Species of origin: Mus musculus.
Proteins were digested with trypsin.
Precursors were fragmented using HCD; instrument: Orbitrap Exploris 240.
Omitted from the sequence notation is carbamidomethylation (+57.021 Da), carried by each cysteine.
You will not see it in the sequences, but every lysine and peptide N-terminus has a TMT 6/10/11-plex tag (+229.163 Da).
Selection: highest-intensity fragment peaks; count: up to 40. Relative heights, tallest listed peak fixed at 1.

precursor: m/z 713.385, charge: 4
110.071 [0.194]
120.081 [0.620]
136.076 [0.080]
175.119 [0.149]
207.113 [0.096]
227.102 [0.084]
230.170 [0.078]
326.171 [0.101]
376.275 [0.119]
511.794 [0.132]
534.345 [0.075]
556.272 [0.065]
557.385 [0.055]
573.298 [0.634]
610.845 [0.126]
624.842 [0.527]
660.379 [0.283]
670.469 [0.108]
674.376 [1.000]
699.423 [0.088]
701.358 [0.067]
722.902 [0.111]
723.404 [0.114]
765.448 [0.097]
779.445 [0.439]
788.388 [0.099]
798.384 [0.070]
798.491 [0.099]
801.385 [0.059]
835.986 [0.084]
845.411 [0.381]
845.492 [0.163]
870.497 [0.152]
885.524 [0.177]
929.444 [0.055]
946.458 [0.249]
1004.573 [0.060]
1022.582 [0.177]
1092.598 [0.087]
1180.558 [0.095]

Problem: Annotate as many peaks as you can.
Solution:
110.07,H immonium
120.08,F immonium
175.12,y1
227.10,int. PE
230.17,whole tag
326.17,int. PEV
511.79,b8(2+)
556.27,y5-NH3
573.30,y5
624.84,b10(2+)
674.38,b11(2+)
699.42,b5
701.36,y6
722.90,b12(2+)
723.40,b12(2+) 13C
779.45,b13(2+)
788.39,y7
798.49,b6
835.99,b14(2+)
845.41,y8
870.50,b15-H2O(2+)
885.52,b7
946.46,y9
1004.57,b8-H2O
1022.58,b8
1180.56,y11

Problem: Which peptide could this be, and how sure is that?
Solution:
- VGEALVSHPEVPLISFTGSQPTAER (99%)

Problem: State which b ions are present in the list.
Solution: b5, b6, b7, b8, b10, b11, b12, b13 and b14.